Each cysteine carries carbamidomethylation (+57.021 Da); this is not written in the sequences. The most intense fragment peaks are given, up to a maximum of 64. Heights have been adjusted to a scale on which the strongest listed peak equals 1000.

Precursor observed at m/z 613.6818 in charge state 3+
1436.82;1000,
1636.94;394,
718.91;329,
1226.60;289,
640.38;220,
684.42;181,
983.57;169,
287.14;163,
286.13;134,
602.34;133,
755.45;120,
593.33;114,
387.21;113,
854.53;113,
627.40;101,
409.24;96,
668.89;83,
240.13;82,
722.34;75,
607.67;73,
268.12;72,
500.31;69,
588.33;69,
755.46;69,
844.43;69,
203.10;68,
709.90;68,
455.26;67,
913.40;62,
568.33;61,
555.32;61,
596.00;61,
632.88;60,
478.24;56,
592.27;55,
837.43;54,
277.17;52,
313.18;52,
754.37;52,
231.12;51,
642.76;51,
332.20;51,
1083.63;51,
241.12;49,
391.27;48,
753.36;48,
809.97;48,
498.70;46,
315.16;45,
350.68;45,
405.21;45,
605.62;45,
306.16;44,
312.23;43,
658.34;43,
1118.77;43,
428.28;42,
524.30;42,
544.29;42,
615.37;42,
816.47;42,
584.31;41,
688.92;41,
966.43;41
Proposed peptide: TTTVTGPVVEVAGKPQVR
Conf.: 0.90
Other candidates: none in contention
Modified residues: none
Calculated mass: 1838.0262 Da
Intensity explained: 41%
Bond coverage: 8 of 17
Specificity: one end was not made by the enzyme
Residues the ladder does not order: T3-V4, T5-P7, K14-R18
Matched peaks:
627.40 → y5
684.42 → y6
755.46 → y7
854.53 → y8
983.57 → y9
1436.82 → y14
718.91 → y14^2
1636.94 → y16
658.34 → b7
709.90 → y14-18^2
809.97 → y16-18^2
607.67 → prec-18^3

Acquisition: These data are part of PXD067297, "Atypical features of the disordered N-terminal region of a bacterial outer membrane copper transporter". The sample under study is from Caulobacter vibrioides NA1000. Conditions of this sample: strain: NA1000; medium: PYE. The digest was prepared with trypsin. MS/MS acquired on timsTOF Pro.